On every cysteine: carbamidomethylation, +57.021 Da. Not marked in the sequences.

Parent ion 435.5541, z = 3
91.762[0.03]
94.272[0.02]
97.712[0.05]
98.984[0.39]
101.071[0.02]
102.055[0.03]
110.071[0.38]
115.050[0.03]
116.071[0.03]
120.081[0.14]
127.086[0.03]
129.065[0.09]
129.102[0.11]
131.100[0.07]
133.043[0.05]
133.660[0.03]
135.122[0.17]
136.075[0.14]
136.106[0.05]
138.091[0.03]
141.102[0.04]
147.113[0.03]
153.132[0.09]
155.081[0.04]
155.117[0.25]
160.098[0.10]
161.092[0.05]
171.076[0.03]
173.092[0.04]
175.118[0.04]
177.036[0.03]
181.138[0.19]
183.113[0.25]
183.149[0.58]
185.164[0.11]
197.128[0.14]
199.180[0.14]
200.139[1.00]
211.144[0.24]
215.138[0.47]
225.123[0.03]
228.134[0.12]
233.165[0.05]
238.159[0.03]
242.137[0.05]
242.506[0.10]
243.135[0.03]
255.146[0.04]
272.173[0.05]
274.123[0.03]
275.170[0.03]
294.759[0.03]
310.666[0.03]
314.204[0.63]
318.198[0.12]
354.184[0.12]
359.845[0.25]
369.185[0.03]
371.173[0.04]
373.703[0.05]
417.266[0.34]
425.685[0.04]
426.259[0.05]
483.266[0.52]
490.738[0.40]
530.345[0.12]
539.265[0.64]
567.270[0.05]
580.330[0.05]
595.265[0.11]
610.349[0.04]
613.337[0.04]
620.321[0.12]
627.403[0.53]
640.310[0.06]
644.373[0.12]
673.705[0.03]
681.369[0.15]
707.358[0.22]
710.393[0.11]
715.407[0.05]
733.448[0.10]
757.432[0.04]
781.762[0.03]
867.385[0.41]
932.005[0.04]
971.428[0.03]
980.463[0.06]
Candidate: NLPLCSHPNPR (99%)
Modified residues: only the fixed ones; Precursor mass error: -3.9 ppm; Intensity explained: 39%; Backbone bonds with an ion: 8 of 10; Protein match: Spermidine synthase (SRM, P19623); Position in protein: 85-95; Organism: Homo sapiens
Peak annotations: H immonium at 110.071, C(cam) immonium at 133.043, y1 at 175.118, a2 at 200.139, b2 at 228.134, y4++ at 242.137, y2-NH3 at 255.146, y2 at 272.173, y5++ at 310.666, y6++ at 354.184, y9+++ at 359.845, y3-NH3 at 369.185, int(PLC) at 371.173, y7-NH3++ at 425.685, y4 at 483.266, y8++ at 490.738, y9++ at 539.265, int(PLCSH) at 595.265, y5 at 620.321, y6 at 707.358, y7 at 867.385, y8 at 980.463

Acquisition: In terms of species, the sample is from Homo sapiens. Sample details: strain: HCA2-hTert; material: primary fibroblasts; genotype: ATG7 knockout; treatment: heavy SILAC labeling (13C6 Arg, 13C6 Lys); time: 6 days of labeling; medium: SILAC MEM with 15% dialyzed FBS; setting: confluent quiescent culture. Fragmentation used: HCD.